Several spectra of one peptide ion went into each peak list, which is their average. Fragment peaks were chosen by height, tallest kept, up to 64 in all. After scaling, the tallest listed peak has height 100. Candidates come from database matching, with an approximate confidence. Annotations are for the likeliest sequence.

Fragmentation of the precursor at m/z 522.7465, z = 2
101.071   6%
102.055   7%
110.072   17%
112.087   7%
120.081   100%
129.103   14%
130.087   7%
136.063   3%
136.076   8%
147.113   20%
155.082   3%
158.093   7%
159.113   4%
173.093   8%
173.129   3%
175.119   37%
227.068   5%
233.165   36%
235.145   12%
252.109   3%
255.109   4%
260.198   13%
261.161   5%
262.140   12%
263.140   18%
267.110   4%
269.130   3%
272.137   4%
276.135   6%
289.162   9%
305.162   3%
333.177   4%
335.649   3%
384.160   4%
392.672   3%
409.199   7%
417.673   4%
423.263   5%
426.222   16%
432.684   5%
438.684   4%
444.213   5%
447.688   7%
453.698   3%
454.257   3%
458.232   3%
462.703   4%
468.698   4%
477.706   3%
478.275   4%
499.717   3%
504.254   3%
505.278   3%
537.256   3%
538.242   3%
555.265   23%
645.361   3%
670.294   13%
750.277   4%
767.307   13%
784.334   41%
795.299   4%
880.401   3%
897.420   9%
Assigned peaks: y1 = 175.119; y2 = 289.162; y3 = 426.222; y4 = 555.265; y5 = 670.294; y5++ = 335.649; y6 = 784.334; y6++ = 392.672; y7 = 897.420; b2 = 261.161; y1-NH3 = 158.093; y2-NH3 = 272.137; y3-NH3 = 409.199; y4-H2O = 537.256; y4-NH3 = 538.242; y4-H2O++ = 269.130; y6-NH3 = 767.307; y6-NH3++ = 384.160; y7-NH3 = 880.401; a2 = 233.165; int. HN = 252.109; int. EH = 267.110; immonium E = 102.055; immonium H = 110.072; immonium R-NH3 = 112.087; immonium F = 120.081
Proposed sequence: FLNDEHNR 0.99
Mods: none
Formula: C44H65N15O15
Theoretical neutral mass: 1043.4785 Da
Matched intensity: 62%
Cleavages seen: 7 of 7
Protein: Protein NrdI (nrdI, P0A772)
Species: Escherichia coli

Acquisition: Organism of origin: Escherichia coli. The method of fragmentation was HCD.